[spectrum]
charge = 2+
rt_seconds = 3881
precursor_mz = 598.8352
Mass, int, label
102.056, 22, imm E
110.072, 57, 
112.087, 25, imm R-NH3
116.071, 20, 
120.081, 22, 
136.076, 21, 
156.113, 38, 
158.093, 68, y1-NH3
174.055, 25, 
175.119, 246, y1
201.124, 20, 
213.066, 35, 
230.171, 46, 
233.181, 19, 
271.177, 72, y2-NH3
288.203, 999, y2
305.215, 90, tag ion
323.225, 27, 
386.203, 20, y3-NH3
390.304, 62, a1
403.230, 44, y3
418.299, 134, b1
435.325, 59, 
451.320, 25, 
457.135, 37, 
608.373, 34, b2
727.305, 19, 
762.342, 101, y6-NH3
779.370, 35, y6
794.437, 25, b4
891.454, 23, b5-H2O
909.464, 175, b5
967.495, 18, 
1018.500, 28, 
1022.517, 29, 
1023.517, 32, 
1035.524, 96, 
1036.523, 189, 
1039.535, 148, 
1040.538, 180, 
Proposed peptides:
1. [+304.2071]-IW[+3.9949]GEDLR, fairly confident
Modifications: a TMTpro tag on the N-terminus and oxidation to kynurenine on W2 | Monoisotopic mass: 1195.6522 Da | Precursor error: +3.1 ppm | Share of listed intensity explained: 65% | From protein: Nicotinamide phosphoribosyltransferase (NAMPT, P43490) | Neutral mass: 1195.656 Da

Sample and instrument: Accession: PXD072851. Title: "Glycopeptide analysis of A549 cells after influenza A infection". Sample details: organism: Homo sapiens; influenza A virus; strain: A549; material: cells; fraction: F14. For digestion, trypsin was used. The peptide ions were fragmented by HCD.